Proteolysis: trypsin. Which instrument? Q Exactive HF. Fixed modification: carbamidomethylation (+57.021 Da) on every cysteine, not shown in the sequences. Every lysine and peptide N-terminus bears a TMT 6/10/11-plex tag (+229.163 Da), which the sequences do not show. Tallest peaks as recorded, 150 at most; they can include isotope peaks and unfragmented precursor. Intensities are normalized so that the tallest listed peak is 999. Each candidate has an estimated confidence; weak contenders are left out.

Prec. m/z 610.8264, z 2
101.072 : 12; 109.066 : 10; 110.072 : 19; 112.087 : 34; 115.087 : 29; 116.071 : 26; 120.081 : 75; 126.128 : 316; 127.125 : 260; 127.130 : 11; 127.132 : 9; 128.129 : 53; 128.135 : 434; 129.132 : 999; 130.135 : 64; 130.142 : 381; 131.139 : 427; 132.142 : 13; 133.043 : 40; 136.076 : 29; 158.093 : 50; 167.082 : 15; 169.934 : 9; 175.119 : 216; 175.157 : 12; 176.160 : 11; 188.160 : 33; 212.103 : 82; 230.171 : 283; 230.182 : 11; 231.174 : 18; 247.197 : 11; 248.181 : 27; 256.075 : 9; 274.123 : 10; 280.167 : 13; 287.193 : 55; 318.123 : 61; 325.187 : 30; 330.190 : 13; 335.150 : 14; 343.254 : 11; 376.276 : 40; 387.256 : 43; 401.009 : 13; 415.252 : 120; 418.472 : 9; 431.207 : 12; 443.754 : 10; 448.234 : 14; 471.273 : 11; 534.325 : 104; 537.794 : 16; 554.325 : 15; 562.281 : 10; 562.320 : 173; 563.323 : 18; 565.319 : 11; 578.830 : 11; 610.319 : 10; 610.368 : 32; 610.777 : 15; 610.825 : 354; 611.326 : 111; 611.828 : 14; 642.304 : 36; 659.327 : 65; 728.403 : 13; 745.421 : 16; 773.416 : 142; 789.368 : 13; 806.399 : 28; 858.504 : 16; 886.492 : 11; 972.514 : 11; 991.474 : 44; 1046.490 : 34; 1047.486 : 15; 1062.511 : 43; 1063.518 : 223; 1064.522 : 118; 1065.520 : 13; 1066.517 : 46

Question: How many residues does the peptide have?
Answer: 8 amino acid residues.

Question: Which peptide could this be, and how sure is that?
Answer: GQFPNLCR, 99%

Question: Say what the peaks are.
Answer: 175.119 is y1, 335.150 is y2, 448.234 is y3, 562.281 is y4, 659.327 is y5, 806.399 is y6, 287.193 is b1, 415.252 is b2, 562.320 is b3, 773.416 is b5, 886.492 is b6, 158.093 is y1-NH3, 318.123 is y2-NH3, 431.207 is y3-NH3, 642.304 is y5-NH3, 789.368 is y6-NH3, 387.256 is a2, 534.325 is a3, 745.421 is a5, 858.504 is a6, 610.825 is precursor^2+, 212.103 is internal-PN, 274.123 is internal-LC, 325.187 is internal-PNL, 101.072 is Imm-Q, 112.087 is Imm-R-NH3, 120.081 is Imm-F, 133.043 is Imm-C(cam), 230.171 is whole tag, 126.128 is reporter, 127.125 is reporter, 127.130 is reporter, 127.132 is reporter, 128.129 is reporter, 128.135 is reporter, 129.132 is reporter, 130.135 is reporter, 130.142 is reporter, 131.139 is reporter, 132.142 is reporter M+1, 231.174 is whole tag M+1, 563.323 is b3 M+1, 611.326 is precursor^2+ M+1, 611.828 is precursor^2+ M+2

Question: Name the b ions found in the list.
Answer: b1, b2, b3, b5 and b6.

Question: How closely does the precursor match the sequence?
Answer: Compared with the calculated m/z (610.8240), the error amounts to +3.9 ppm.